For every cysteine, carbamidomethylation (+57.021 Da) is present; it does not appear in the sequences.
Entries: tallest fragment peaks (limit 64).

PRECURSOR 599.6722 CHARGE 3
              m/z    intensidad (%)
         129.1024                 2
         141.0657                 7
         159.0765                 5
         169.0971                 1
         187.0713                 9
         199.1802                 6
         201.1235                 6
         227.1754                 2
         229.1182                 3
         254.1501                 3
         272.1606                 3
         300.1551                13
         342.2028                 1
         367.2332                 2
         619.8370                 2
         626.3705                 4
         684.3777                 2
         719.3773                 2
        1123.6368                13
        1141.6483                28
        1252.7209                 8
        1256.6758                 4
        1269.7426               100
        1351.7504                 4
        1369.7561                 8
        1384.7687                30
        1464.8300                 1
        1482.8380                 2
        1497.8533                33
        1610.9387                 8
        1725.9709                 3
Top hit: ADIIDPALLRPGRFDK
Certainty: fairly confident
Theoretical neutral mass: 1795.9945 Da
Share of listed intensity explained: 76%
Cleavages seen: 6 of 15
Protein's organism: Nitrososphaera viennensis
Precursor neutral mass: 1795.995 Da
What each peak is: 129.1024 is y1-H2O, 159.0765 is a2, 169.0971 is internal PA, 187.0713 is b2, 199.1802 is internal II-CO, 201.1235 is internal DI-CO, 227.1754 is internal II, 229.1182 is internal DI, 272.1606 is a3, 300.1551 is b3, 342.2028 is internal DII, 626.3705 is y11-H2O 2+, 684.3777 is y12-NH3 2+, 719.3773 is y6, 1252.7209 is y11-NH3, 1269.7426 is y11, 1384.7687 is y12, 1497.8533 is y13, 1610.9387 is y14, 1725.9709 is y15

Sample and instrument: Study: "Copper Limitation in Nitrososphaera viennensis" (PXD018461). Sample origin: Nitrososphaera viennensis EN76. Recorded for this sample: strain: EN76; material: cells; treatment: copper limitation (TETA chelator); time: 13 days; extract: TRIzol protein extract. Digestion enzyme: trypsin. Instrument: Q Exactive Plus. Fragments with a clear isotope pattern were recalculated as singly charged ions.